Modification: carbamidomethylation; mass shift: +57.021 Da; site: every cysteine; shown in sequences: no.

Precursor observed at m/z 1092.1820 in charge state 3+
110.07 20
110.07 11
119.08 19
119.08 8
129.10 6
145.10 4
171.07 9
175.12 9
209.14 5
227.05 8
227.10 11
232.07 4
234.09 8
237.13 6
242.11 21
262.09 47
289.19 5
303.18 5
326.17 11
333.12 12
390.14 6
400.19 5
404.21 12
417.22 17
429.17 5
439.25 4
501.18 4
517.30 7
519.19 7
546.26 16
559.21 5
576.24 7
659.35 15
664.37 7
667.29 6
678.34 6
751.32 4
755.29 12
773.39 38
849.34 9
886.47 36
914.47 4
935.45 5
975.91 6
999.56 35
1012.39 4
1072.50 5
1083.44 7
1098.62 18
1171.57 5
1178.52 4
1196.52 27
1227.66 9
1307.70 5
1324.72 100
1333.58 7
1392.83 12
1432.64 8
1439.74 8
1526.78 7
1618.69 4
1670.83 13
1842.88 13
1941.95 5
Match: TCAGESKDYALHVGDGSSDPEVLLNIENQR
Conf.: 99%
Mods: only the fixed ones
Theoretical neutral mass: 3273.5208 Da
Precursor mass error: +1.0 ppm
Cleavages seen: 24 of 29
Interpreted peaks: 1324.72 = y11, 262.09 = b2, 773.39 = y6, 886.47 = y7, 999.56 = y8, 1196.52 = b11, 110.07 = imm. H, 1098.62 = y9, 417.22 = y3, 546.26 = y4, 659.35 = y5, 1670.83 = y15, 1842.88 = y17, 333.12 = b3, 326.17 = int PEV, 227.10 = int PE, 175.12 = y1, 1227.66 = y10, 849.34 = b8, 1432.64 = b13, 1439.74 = y12, 234.09 = a2, 1083.44 = b10, 1333.58 = b12, 1526.78 = y13, 519.19 = b5, 975.91 = b19++, 390.14 = b4, 237.13 = int HV, 667.29 = b12++, 1941.95 = y18, 209.14 = int HV-CO, 303.18 = y2, 400.19 = y3-NH3, 1307.70 = y11-NH3, 1012.39 = b9, 1178.52 = b11-H2O, 439.25 = int PEVL, 232.07 = int CA, 501.18 = b5-H2O

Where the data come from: Derived from Homo sapiens. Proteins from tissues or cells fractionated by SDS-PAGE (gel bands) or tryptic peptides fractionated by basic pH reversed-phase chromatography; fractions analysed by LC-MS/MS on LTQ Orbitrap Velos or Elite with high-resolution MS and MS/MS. Experimental condition: clinical group: histologically normal; time: adult; material: rectum; extract: basic reversed-phase peptide fractionation; method: basic reversed-phase fractionation, LTQ Orbitrap Elite; fraction: 04. Cleavage enzyme: trypsin. The data were collected using HCD fragmentation.